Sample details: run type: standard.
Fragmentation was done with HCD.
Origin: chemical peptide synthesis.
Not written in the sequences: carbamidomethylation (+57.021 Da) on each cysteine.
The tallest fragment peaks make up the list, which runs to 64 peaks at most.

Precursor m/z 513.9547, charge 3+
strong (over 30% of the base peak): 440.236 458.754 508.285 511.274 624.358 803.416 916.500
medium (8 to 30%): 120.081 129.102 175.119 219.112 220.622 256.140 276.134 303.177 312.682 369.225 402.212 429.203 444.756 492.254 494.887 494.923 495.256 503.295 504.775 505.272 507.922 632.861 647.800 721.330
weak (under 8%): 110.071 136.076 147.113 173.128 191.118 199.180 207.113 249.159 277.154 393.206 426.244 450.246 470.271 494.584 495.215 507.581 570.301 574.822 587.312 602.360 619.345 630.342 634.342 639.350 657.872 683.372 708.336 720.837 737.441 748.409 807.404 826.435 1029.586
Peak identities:
y4 511.274
y5 624.358
p-NH3 3+ 508.285
y3 440.236
b7 803.416
b8 916.500
b8 2+ 458.754
b7 2+ 402.212
y5 2+ 312.682
y2 303.177
immonium F 120.081
y4 2+ 256.140
y1 175.119
y3 2+ 220.622
y6 2+ 369.225
b7-H2O 2+ 393.206
y6 737.441
y7 2+ 426.244
int. LAHQ 450.246
immonium H 110.071
b11 2+ 619.345
b9 1029.586
b12 2+ 683.372
Peptide candidates:
1) VFRQASNLLAHQR - high
PTMs: none | Formula: C67H110N24O18 | Precursor mass error: -0.5 ppm | Explained intensity: 59%